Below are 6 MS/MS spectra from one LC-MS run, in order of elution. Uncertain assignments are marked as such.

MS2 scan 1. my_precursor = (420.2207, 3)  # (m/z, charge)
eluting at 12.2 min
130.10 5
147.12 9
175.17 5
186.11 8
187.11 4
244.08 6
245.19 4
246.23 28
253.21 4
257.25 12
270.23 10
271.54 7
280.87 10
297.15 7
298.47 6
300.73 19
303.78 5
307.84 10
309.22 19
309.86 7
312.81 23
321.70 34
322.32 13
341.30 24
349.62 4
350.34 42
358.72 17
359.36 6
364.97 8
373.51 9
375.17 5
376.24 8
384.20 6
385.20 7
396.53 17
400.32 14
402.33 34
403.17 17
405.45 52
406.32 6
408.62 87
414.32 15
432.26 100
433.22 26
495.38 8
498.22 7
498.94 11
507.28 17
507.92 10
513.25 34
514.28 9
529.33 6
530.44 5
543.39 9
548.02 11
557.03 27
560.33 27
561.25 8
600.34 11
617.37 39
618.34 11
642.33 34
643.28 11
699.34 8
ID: LRGGEEGQGEVK
Certainty: very strong
Molecular formula: C51H87N17O20
Monoisotopic mass: 1257.6313 Da
Mass error: +7.1 ppm
Explained intensity: 62%
Bonds covered: 9 of 11
What each peak is: y1 at 147.12, y2 at 246.23, y3 at 375.17, y4 at 432.26, y5 at 560.33, y5 2+ at 280.87, y6 at 617.37, b2 at 270.23, b4 at 384.20, b5 at 513.25, b5 2+ at 257.25, b6 at 642.33, b6 2+ at 321.70, b7 at 699.34, b7 2+ at 350.34, b10 2+ at 507.28, b11 2+ at 557.03, y1-NH3 at 130.10, y6-NH3 at 600.34, b2-NH3 at 253.21, b6-H2O 2+ at 312.81, b7-H2O 2+ at 341.30, b8-H2O 2+ at 405.45, b10-H2O 2+ at 498.22, y6 2+ or b3-H2O at 309.22, y10 2+ or b5-H2O at 495.38, y4 isotope at 433.22, b5 isotope at 514.28, y5 isotope at 561.25, y6 isotope at 618.34, b6 isotope at 643.28

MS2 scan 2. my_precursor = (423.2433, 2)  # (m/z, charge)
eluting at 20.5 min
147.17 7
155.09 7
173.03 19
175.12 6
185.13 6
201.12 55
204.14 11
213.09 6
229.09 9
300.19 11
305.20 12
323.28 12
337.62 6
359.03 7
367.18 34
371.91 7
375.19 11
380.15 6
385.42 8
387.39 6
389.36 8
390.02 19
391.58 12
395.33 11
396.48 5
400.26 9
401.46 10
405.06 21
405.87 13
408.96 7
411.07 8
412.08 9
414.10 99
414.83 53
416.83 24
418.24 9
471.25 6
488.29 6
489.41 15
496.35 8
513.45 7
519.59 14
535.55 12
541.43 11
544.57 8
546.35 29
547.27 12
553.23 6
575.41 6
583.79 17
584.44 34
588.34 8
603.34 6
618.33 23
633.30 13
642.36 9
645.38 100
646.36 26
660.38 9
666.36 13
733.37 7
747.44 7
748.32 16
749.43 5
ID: AEVQLTGK
Certainty: very strong
Molecular formula: C36H64N10O13
Monoisotopic mass: 844.4654 Da
Mass error: +7.8 ppm
Explained intensity: 44%
Bonds covered: 6 of 7
What each peak is: y1 at 147.17, y2 at 204.14, y3 at 305.20, y4 at 418.24, y5 at 546.35, y6 at 645.38, y6 2+ at 323.28, b2 at 201.12, b3 at 300.19, b5 at 541.43, b6 at 642.36, b4-NH3 at 411.07, a2 at 173.03, y4-H2O or a4 at 400.26, prec-H2O 2+ at 414.10, y5 isotope at 547.27, y6 isotope at 646.36

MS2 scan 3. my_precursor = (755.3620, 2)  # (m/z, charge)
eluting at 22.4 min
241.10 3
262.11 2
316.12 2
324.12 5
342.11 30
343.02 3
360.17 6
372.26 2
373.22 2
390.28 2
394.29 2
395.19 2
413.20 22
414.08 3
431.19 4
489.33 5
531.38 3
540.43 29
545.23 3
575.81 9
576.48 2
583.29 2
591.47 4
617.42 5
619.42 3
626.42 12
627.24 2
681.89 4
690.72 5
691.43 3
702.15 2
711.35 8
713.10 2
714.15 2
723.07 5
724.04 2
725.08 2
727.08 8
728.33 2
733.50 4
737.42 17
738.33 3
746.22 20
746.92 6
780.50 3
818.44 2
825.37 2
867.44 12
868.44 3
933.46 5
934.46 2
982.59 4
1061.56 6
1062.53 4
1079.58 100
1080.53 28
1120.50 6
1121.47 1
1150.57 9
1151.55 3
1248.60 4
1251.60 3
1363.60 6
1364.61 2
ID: (ac)-SETAPDSYKVQDK
Certainty: strong
Molecular formula: C64H100N16O26
Monoisotopic mass: 1508.6995 Da
Mass error: +6.6 ppm
Explained intensity: 74%
Bonds covered: 11 of 12
What each peak is: y2 at 262.11, y3 at 390.28, y4 at 489.33, y5 at 617.42, y6 at 780.50, y7 at 867.44, y8 at 982.59, y9 at 1079.58, y9 2+ at 540.43, y10 at 1150.57, y10 2+ at 575.81, y11 at 1251.60, y11 2+ at 626.42, b3 at 360.17, b4 at 431.19, b10 at 1120.50, b11 at 1248.60, b12 at 1363.60, y3-H2O at 372.26, y3-NH3 at 373.22, y9-H2O at 1061.56, b2-H2O at 241.10, b3-H2O at 342.11, b4-H2O at 413.20, prec-H2O 2+ at 746.22, b4-H2O isotope at 414.08, y7 isotope at 868.44, y9 isotope at 1080.53, b10 isotope at 1121.47, y10 isotope at 1151.55, b12 isotope at 1364.61

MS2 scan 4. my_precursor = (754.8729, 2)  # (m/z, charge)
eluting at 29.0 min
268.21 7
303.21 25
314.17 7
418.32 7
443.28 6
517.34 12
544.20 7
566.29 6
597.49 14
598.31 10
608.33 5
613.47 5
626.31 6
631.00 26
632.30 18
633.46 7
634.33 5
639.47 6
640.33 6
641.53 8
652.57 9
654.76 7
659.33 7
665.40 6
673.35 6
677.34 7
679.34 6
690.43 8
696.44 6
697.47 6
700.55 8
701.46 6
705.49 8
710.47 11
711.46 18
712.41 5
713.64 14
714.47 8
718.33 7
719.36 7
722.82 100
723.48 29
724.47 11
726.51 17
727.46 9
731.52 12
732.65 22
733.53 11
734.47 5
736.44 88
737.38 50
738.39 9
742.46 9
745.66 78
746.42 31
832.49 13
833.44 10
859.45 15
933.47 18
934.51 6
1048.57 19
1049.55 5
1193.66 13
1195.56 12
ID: (ac)-GTIM(ox)DTTVDVDKR
Certainty: moderate
What each peak is: y2 at 303.21, y3 at 418.32, y4 at 517.34, y5 at 632.30, y6 at 731.52, y7 at 832.49, y8 at 933.47, y9 at 1048.57, y10 at 1195.56, y11 2+ at 654.76, y12 2+ at 705.49, b3 at 314.17, b6 at 677.34, b4-H2O at 443.28, b6-H2O at 659.33, b8-H2O at 859.45, prec-H2O 2+ at 745.66, y5 isotope at 633.46, y8 isotope at 934.51, y9 isotope at 1049.55

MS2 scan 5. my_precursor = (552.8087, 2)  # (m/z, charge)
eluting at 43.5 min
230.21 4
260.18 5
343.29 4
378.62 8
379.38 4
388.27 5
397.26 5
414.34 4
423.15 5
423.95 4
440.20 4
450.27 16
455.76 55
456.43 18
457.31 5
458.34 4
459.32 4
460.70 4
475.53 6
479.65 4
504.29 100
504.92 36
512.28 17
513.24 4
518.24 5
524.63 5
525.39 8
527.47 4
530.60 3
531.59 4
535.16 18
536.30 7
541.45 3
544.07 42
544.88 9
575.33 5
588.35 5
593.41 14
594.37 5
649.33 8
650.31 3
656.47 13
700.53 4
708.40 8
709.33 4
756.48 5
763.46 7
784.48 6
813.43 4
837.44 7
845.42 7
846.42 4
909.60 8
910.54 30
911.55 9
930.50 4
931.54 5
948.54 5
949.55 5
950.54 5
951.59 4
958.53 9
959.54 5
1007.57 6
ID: PGIEDHPVLK
Certainty: very strong
Molecular formula: C50H81N13O15
Monoisotopic mass: 1103.5975 Da
Mass error: +4.8 ppm
Explained intensity: 45%
Bonds covered: 8 of 9
What each peak is: y2 at 260.18, y4 at 456.43, y5 at 593.41, y6 at 708.40, y7 at 837.44, y8 at 950.54, y9 at 1007.57, y9 2+ at 504.29, b4 at 397.26, b5 at 512.28, b6 at 649.33, b8 at 845.42, b9 at 958.53, a9 at 930.50, prec-H2O 2+ at 544.07, y4 isotope at 457.31, b5 isotope at 513.24, y5 isotope at 594.37, b6 isotope at 650.31, y6 isotope at 709.33, b8 isotope at 846.42, b9 isotope at 959.54

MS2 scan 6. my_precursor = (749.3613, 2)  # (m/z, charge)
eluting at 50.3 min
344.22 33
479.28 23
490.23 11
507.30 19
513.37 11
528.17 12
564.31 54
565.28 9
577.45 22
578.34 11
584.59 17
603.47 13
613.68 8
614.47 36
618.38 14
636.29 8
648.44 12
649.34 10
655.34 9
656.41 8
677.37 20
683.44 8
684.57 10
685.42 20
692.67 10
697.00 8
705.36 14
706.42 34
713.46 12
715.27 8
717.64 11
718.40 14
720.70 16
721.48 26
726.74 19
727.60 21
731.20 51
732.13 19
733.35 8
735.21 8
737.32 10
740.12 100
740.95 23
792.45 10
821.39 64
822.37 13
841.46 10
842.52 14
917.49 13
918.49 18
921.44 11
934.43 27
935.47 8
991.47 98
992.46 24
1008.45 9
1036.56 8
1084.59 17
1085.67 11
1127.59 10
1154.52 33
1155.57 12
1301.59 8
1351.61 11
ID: (+26)-LGFYGLDESDLDK
Certainty: strong
Monoisotopic mass: 1496.7035 Da
Mass error: +3.0 ppm
Explained intensity: 54%
Bonds covered: 9 of 12
What each peak is: y4 at 490.23, y5 at 577.45, y6 at 706.42, y7 at 821.39, y8 at 934.43, y9 at 991.47, y10 at 1154.52, y11 at 1301.59, b3 at 344.22, b4 at 507.30, b5 at 564.31, b6 at 677.37, b7 at 792.45, b8 at 921.44, b9 at 1008.45, b12 at 1351.61, a4 at 479.28, prec-H2O 2+ at 740.12, b5 isotope at 565.28, y5 isotope at 578.34, y7 isotope at 822.37, y8 isotope at 935.47, y9 isotope at 992.46, y10 isotope at 1155.57

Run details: Sample details: run type: standard; material: synthetic tryptic peptide pool. Note that the data were acquired on Orbitrap Fusion ETD with CID fragmentation. Expect fragment mass errors of up to 0.5 m/z. Source: synthetic peptides.